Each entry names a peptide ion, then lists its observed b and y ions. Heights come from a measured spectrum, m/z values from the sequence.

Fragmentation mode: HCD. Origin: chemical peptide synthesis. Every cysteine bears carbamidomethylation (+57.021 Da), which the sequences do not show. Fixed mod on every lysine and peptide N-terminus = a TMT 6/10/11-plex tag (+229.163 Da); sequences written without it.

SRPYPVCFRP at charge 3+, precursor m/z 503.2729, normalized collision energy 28
* 116.071 -> 29 "y(1)",
* 237.155 -> 65 "b(2)++",
* 367.213 -> 22 "b(4)++",
* 388.200 -> 35 "y(6)++",
* 419.240 -> 9 "y(3)",
* 473.303 -> 16 "b(2)",
* 518.258 -> 13 "y(8)++",
* 545.289 -> 60 "b(7)++",
* 579.271 -> 42 "y(4)",
* 618.823 -> 25 "b(8)++",
* 678.339 -> 36 "y(5)",
* 775.392 -> 100 "y(6)",
* 1035.508 -> 25 "y(8)"

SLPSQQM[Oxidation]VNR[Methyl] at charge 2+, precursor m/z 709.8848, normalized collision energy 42
* 189.135 -> 36 "y(1)",
* 303.178 -> 5 "y(2)",
* 317.202 -> 100 "b(1)",
* 402.246 -> 6 "y(3)",
* 430.286 -> 71 "b(2)",
* 527.339 -> 3 "b(3)",
* 614.371 -> 17 "b(4)",
* 742.430 -> 20 "b(5)",
* 870.488 -> 13 "b(6)",
* 892.431 -> 1 "y(7)",
* 989.483 -> 2 "y(8)",
* 1017.524 -> 1 "b(7)"

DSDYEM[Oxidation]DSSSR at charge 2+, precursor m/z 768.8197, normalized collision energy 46
* 175.119 -> 40 "y(1)",
* 262.151 -> 13 "y(2)",
* 345.197 -> 30 "b(1)",
* 349.183 -> 11 "y(3)",
* 432.229 -> 9 "b(2)",
* 436.215 -> 79 "y(4)",
* 547.256 -> 100 "b(3)",
* 551.242 -> 10 "y(5)",
* 710.319 -> 30 "b(4)",
* 839.362 -> 26 "b(5)"

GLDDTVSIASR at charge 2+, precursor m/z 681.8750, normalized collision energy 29
* 175.119 -> 30 "y(1)",
* 262.151 -> 2 "y(2)",
* 287.192 -> 8 "b(1)",
* 333.188 -> 3 "y(3)",
* 400.276 -> 12 "b(2)",
* 515.303 -> 67 "b(3)",
* 533.304 -> 11 "y(5)",
* 630.330 -> 100 "b(4)",
* 632.373 -> 7 "y(6)",
* 731.377 -> 11 "b(5)",
* 733.420 -> 86 "y(7)",
* 830.446 -> 21 "b(6)",
* 848.447 -> 68 "y(8)",
* 917.478 -> 25 "b(7)",
* 963.474 -> 14 "y(9)",
* 1030.562 -> 14 "b(8)",
* 1076.558 -> 7 "y(10)",
* 1101.599 -> 14 "b(9)",
* 1188.631 -> 18 "b(10)"

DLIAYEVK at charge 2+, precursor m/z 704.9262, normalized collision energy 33
* 345.197 -> 100 "b(1)",
* 376.276 -> 77 "y(1)",
* 458.281 -> 100 "b(2)",
* 475.344 -> 59 "y(2)",
* 571.365 -> 96 "b(3)",
* 604.387 -> 36 "y(3)",
* 642.402 -> 66 "b(4)",
* 767.450 -> 45 "y(4)",
* 805.466 -> 25 "b(5)",
* 838.487 -> 69 "y(5)",
* 934.508 -> 34 "b(6)",
* 951.571 -> 24 "y(6)",
* 1033.577 -> 15 "b(7)",
* 1064.655 -> 15 "y(7)"

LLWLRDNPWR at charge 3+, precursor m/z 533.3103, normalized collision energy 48
* 175.119 -> 100 "y(1)",
* 229.629 -> 4 "y(3)++",
* 343.254 -> 90 "b(1)",
* 361.198 -> 11 "y(2)",
* 422.215 -> 7 "y(6)++",
* 456.338 -> 100 "b(2)",
* 458.251 -> 35 "y(3)",
* 513.819 -> 42 "b(6)++",
* 570.840 -> 39 "b(7)++",
* 572.294 -> 53 "y(4)",
* 619.366 -> 4 "b(8)++",
* 628.338 -> 4 "y(9)++",
* 642.418 -> 35 "b(3)",
* 687.321 -> 13 "y(5)",
* 755.502 -> 7 "b(4)"

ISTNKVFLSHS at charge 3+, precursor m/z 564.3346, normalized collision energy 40
* 243.109 -> 35 "y(2)",
* 330.141 -> 11 "y(3)",
* 343.254 -> 15 "b(1)",
* 430.286 -> 6 "b(2)",
* 443.225 -> 2 "y(4)",
* 501.821 -> 85 "b(5)++",
* 531.334 -> 6 "b(3)",
* 551.355 -> 93 "b(6)++",
* 590.293 -> 1 "y(5)",
* 624.889 -> 100 "b(7)++",
* 645.377 -> 6 "b(4)",
* 681.431 -> 40 "b(8)++",
* 724.948 -> 24 "b(9)++",
* 1002.635 -> 1 "b(5)",
* 1248.772 -> 2 "b(7)"

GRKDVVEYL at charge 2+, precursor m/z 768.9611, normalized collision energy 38
* 132.102 -> 2 "y(1)",
* 295.165 -> 7 "y(2)",
* 443.293 -> 5 "b(2)",
* 458.292 -> 100 "b(4)++",
* 507.827 -> 22 "b(5)++",
* 557.361 -> 23 "b(6)++",
* 621.882 -> 84 "b(7)++",
* 625.869 -> 2 "y(8)++",
* 703.414 -> 20 "b(8)++",
* 915.578 -> 6 "b(4)",
* 1014.646 -> 1 "b(5)",
* 1113.714 -> 2 "b(6)",
* 1242.757 -> 5 "b(7)",
* 1250.731 -> 2 "y(8)"

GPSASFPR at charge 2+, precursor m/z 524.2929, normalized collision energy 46
* 175.119 -> 57 "y(1)",
* 272.172 -> 54 "y(2)",
* 287.192 -> 42 "b(1)",
* 381.201 -> 1 "y(7)++",
* 384.244 -> 2 "b(2)",
* 419.240 -> 11 "y(3)",
* 471.276 -> 43 "b(3)",
* 506.272 -> 11 "y(4)",
* 542.314 -> 98 "b(4)",
* 577.309 -> 11 "y(5)",
* 629.346 -> 100 "b(5)",
* 664.341 -> 12 "y(6)",
* 761.394 -> 16 "y(7)",
* 776.414 -> 12 "b(6)"

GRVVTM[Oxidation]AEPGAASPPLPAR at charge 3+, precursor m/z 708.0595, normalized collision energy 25
* 175.119 -> 6 "y(1)",
* 325.703 -> 13 "y(6)++",
* 343.209 -> 5 "y(3)",
* 480.779 -> 5 "b(7)++",
* 517.293 -> 45 "y(11)++",
* 545.300 -> 100 "b(8)++",
* 553.346 -> 6 "y(5)",
* 593.826 -> 6 "b(9)++",
* 622.337 -> 9 "b(10)++",
* 650.398 -> 34 "y(6)",
* 657.856 -> 21 "b(11)++",
* 693.374 -> 25 "b(12)++",
* 736.890 -> 31 "b(13)++",
* 808.468 -> 15 "y(8)",
* 879.505 -> 4 "y(9)",
* 890.485 -> 14 "b(16)++",
* 936.526 -> 8 "y(10)",
* 974.530 -> 6 "b(18)++",
* 1033.579 -> 71 "y(11)",
* 1089.592 -> 27 "b(8)",
* 1472.773 -> 4 "b(13)"

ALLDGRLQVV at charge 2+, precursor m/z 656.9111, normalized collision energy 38
* 118.086 -> 5 "y(1)",
* 217.155 -> 8 "y(2)",
* 301.207 -> 38 "b(1)",
* 414.291 -> 26 "b(2)",
* 428.266 -> 23 "b(6)++",
* 484.808 -> 2 "b(7)++",
* 527.375 -> 22 "b(3)",
* 548.837 -> 27 "b(8)++",
* 598.372 -> 14 "b(9)++",
* 614.398 -> 2 "y(5)",
* 642.402 -> 78 "b(4)",
* 671.420 -> 100 "y(6)",
* 699.424 -> 4 "b(5)",
* 786.447 -> 10 "y(7)",
* 899.531 -> 12 "y(8)",
* 968.609 -> 1 "b(7)",
* 1012.615 -> 15 "y(9)",
* 1096.668 -> 1 "b(8)"

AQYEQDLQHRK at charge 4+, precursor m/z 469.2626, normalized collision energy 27
* 301.207 -> 5 "b(1)",
* 304.198 -> 1 "y(5)+++",
* 335.222 -> 3 "y(3)++",
* 342.540 -> 2 "y(6)+++",
* 376.276 -> 2 "y(1)",
* 385.226 -> 2 "y(7)+++",
* 399.251 -> 8 "y(4)++",
* 429.266 -> 59 "b(2)",
* 455.793 -> 21 "y(5)++",
* 482.595 -> 4 "y(9)+++",
* 513.306 -> 51 "y(6)++",
* 577.336 -> 100 "y(7)++",
* 592.329 -> 45 "b(3)",
* 641.857 -> 23 "y(8)++",
* 721.372 -> 14 "b(4)",
* 723.389 -> 6 "y(9)++"

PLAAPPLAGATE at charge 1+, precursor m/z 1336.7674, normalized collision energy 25
* 440.307 -> 8 "b(2)",
* 511.344 -> 23 "b(3)",
* 582.381 -> 100 "b(4)",
* 658.341 -> 1 "y(7)",
* 679.434 -> 8 "b(5)",
* 755.393 -> 96 "y(8)",
* 826.430 -> 7 "y(9)",
* 889.571 -> 8 "b(7)",
* 897.468 -> 1 "y(10)",
* 960.608 -> 17 "b(8)",
* 1017.629 -> 4 "b(9)",
* 1088.667 -> 7 "b(10)",
* 1189.714 -> 5 "b(11)"

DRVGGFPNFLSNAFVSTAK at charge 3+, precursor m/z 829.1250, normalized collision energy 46
* 251.153 -> 6 "b(2)++",
* 345.197 -> 15 "b(1)",
* 357.708 -> 8 "b(5)++",
* 376.276 -> 64 "y(1)",
* 431.243 -> 15 "b(6)++",
* 447.313 -> 38 "y(2)",
* 479.769 -> 25 "b(7)++",
* 501.298 -> 11 "b(2)",
* 536.790 -> 100 "b(8)++",
* 548.361 -> 26 "y(3)",
* 610.325 -> 36 "b(9)++",
* 635.393 -> 55 "y(4)",
* 657.388 -> 4 "b(4)",
* 666.867 -> 12 "b(10)++",
* 710.383 -> 10 "b(11)++",
* 714.410 -> 8 "b(5)",
* 734.461 -> 20 "y(5)",
* 767.404 -> 12 "b(12)++",
* 861.478 -> 15 "b(6)",
* 881.529 -> 8 "y(6)",
* 1055.550 -> 8 "b(18)++",
* 1072.574 -> 24 "b(8)",
* 1219.642 -> 3 "b(9)"